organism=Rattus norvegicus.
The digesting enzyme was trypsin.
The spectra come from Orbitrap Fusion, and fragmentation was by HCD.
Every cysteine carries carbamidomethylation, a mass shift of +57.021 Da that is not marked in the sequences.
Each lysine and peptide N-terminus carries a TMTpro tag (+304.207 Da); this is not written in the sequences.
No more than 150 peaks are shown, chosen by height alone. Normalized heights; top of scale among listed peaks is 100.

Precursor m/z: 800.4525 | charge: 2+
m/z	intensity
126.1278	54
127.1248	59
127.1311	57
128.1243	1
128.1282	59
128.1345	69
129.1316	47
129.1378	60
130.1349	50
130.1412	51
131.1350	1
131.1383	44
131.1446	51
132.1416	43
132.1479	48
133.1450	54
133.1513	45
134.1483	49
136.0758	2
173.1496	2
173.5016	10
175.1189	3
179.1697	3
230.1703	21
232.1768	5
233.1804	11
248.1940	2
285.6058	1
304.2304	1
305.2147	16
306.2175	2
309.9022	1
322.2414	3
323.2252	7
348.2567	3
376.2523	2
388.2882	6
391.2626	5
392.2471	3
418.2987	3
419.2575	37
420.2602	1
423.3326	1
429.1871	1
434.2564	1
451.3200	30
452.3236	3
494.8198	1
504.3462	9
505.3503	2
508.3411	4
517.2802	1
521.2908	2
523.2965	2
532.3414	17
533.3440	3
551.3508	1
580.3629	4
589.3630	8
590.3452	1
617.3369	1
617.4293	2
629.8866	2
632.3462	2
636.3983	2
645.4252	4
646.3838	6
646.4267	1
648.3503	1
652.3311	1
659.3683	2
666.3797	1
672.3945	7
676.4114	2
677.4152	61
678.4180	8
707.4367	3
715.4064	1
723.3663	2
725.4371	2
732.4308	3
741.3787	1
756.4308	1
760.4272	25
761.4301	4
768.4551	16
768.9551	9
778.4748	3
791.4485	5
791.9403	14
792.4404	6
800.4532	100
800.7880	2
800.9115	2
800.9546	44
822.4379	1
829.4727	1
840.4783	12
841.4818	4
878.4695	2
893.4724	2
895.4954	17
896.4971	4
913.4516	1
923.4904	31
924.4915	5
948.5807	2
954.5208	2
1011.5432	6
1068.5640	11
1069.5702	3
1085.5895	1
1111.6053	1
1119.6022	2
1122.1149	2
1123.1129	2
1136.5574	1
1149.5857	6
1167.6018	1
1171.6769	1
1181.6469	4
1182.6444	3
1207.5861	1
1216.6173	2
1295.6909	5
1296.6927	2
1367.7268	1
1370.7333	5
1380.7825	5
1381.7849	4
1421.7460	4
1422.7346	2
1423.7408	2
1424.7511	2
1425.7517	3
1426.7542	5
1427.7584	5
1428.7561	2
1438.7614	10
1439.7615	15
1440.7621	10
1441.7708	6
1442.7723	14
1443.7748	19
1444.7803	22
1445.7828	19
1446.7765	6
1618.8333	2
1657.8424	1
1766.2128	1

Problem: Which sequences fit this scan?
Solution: NLGGNYPEK
Chance of being right: 99%

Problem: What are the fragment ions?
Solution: 126.1278 (reporter) | 127.1248 (reporter) | 127.1311 (reporter) | 128.1243 (reporter) | 128.1282 (reporter) | 128.1345 (reporter) | 129.1316 (reporter) | 129.1378 (reporter) | 130.1349 (reporter) | 130.1412 (reporter) | 131.1350 (reporter) | 131.1383 (reporter) | 131.1446 (reporter) | 132.1416 (reporter) | 132.1479 (reporter) | 133.1450 (reporter) | 133.1513 (reporter) | 134.1483 (reporter) | 136.0758 (imm. Y) | 305.2147 (cleaved tag) | 306.2175 (cleaved tag+i) | 391.2626 (a1) | 419.2575 (b1) | 420.2602 (b1+i) | 451.3200 (y1) | 452.3236 (y1+i) | 504.3462 (a2) | 505.3503 (a2+i) | 532.3414 (b2) | 533.3440 (b2+i) | 580.3629 (y2) | 589.3630 (b3) | 646.3838 (b4) | 677.4152 (y3) | 678.4180 (y3+i) | 732.4308 (a5) | 760.4272 (b5) | 761.4301 (b5+i) | 791.4485 (parent-H2O^2) | 791.9403 (parent-NH3^2) | 792.4404 (parent-NH3^2+i) | 800.4532 (parent^2) | 800.9546 (parent^2+i) | 840.4783 (y4) | 841.4818 (y4+i) | 895.4954 (a6) | 896.4971 (a6+i) | 923.4904 (b6) | 924.4915 (b6+i) | 954.5208 (y5) | 1011.5432 (y6) | 1068.5640 (y7) | 1069.5702 (y7+i) | 1149.5857 (b8) | 1181.6469 (y8) | 1182.6444 (y8+i)

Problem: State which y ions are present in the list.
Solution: y1, y2, y3, y4, y5, y6, y7 and y8.

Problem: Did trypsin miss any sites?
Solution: There are none.

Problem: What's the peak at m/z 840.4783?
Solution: The peak at m/z 840.4783 is y4: the last 4 residues (YPEK), charge 1+.